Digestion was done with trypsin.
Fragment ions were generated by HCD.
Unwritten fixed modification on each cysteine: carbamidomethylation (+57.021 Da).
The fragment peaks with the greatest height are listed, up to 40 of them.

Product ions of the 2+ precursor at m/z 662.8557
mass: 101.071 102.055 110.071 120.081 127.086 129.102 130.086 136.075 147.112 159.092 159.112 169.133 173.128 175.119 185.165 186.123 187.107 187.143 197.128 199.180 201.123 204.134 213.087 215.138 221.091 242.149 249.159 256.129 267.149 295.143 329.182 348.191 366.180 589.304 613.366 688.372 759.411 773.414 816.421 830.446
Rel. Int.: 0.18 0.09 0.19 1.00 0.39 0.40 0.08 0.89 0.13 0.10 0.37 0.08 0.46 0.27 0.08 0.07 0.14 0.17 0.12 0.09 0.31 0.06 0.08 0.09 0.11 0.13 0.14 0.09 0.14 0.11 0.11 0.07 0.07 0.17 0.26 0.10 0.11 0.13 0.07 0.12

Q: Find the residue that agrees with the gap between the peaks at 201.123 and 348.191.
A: Gap: 147.068 | Match: phenylalanine (F) | Residue mass: 147.068

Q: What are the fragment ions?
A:
Imm-Q	101.07
Imm-F	120.08
a2+	173.13
y1+	175.12
b2+	201.12
int(AAV)	242.15
int(AVGT)	329.18
b3+	348.19
int(FFA)	366.18
y6+	589.30
y7+	688.37
y8+	759.41
y9+	830.45

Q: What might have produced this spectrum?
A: SIFFAAVGTAGQR
Confidence in the match: 0.99

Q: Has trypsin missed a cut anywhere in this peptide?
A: There are none.

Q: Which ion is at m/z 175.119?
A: m/z 175.119, ion y1+, the last residue (R), charge 1+.

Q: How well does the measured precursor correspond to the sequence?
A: The calculated m/z equals 662.8540; accordingly, the error equals +2.5 ppm.

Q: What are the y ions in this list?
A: y1, y6, y7, y8 and y9.